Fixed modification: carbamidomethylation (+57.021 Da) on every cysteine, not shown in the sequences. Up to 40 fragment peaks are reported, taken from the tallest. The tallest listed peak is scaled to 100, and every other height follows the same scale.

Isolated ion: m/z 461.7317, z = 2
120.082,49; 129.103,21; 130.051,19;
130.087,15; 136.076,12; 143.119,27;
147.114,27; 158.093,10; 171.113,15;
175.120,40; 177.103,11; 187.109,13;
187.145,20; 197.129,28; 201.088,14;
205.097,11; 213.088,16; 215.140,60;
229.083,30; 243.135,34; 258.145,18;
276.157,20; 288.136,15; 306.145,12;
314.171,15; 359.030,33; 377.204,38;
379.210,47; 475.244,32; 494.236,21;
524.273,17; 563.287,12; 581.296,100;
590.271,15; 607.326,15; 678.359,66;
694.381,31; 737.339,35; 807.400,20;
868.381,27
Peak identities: 120.082 = imm. F, 129.103 = y1-18, 130.087 = y1-17, 147.114 = y1, 201.088 = a2, 229.083 = b2, 258.145 = y2-18, 276.157 = y2, 288.136 = GFT-18 internal, 306.145 = GFT internal, 314.171 = a3, 377.204 = y3, 524.273 = y4, 563.287 = y5-18, 581.296 = y5, 694.381 = y6
Proposed peptide: (ac)-GEIGFTEK
Assignment confidence: 0.99
Elemental formula: C41H63N9O15
Theoretical neutral mass: 921.4444 Da
Backbone bonds with an ion: 6 of 7
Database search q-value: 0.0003
From protein: Anaerobic nitrite reductase AHB2 (AHB2, O24521)
Taxon: Arabidopsis thaliana
Measured neutral mass: 921.449 Da
Residues whose order the peaks leave open: G1-E2

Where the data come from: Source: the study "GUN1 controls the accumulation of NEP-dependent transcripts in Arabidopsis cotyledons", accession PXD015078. Sample origin: Arabidopsis thaliana. Recorded for this sample: strain: Col-0; genotype: wild type; material: seedlings (cotyledons); treatment: none (no lincomycin); time: 6 days after sowing; extract: soluble protein fraction. The proteins had been digested by trypsin. Analysis was carried out on Q Exactive.